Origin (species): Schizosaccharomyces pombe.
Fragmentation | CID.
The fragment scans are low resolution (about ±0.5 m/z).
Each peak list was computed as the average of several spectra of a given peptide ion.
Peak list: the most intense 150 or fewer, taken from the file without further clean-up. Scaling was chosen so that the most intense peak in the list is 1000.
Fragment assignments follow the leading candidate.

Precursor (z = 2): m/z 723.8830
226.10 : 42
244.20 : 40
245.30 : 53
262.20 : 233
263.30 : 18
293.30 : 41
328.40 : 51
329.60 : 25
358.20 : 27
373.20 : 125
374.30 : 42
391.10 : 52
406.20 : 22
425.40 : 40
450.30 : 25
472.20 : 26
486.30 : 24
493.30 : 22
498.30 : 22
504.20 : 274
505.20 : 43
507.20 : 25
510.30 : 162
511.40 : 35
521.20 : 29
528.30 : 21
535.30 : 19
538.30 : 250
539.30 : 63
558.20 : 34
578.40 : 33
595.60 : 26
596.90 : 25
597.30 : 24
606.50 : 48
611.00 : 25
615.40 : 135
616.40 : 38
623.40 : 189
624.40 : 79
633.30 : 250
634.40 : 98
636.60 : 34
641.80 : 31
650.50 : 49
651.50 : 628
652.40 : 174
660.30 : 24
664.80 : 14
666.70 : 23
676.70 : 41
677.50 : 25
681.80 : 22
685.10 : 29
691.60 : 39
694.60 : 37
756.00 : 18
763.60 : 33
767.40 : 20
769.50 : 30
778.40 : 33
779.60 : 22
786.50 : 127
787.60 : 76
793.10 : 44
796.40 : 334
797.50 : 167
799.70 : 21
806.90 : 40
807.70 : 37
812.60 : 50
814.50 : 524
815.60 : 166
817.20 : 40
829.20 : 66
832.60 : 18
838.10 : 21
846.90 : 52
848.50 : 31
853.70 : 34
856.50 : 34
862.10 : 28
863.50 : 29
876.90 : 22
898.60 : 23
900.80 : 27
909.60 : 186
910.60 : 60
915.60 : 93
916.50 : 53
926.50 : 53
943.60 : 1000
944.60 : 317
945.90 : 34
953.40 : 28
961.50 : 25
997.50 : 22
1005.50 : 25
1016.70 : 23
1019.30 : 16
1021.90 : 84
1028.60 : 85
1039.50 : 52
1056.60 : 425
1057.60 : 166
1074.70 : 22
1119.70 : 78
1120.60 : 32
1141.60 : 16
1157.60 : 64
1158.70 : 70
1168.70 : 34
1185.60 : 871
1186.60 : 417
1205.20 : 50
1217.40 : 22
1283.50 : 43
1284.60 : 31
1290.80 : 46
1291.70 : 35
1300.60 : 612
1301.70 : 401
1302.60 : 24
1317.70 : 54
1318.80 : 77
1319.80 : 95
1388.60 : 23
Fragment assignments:
- y2, 262.20
- y3-H2O, 373.20
- y3-H2O M+1, 374.30
- y4-H2O, 486.30
- y4, 504.20
- y4 M+1, 505.20
- a5, 510.30
- b5, 538.30
- b5 M+1, 539.30
- y5-H2O, 615.40
- a6, 623.40
- y5, 633.30
- b6, 651.50
- b6 M+1, 652.40
- y6-H2O, 778.40
- a7, 786.50
- y6, 796.40
- b7, 814.50
- b7 M+1, 815.60
- y7, 909.60
- y7 M+1, 910.60
- a8, 915.60
- b8-NH3, 926.50
- b8, 943.60
- b8 M+1, 944.60
- y8-NH3, 1005.50
- a9, 1028.60
- b9, 1056.60
- b9 M+1, 1057.60
- y9, 1119.70
- y9 M+1, 1120.60
- b10-NH3, 1168.70
- b10, 1185.60
- b10 M+1, 1186.60
- b11, 1300.60
- b11 M+1, 1301.70
Peptide: RGNPILYELEDK
Match confidence: 99%
Chemical formula: C64H103N17O21
Protein: Serine hydroxymethyltransferase, mitochondrial (shm2, Q10104)
Residues: 287-298
Organism: Schizosaccharomyces pombe
Residues the ladder does not order: R1-N3, P4-I5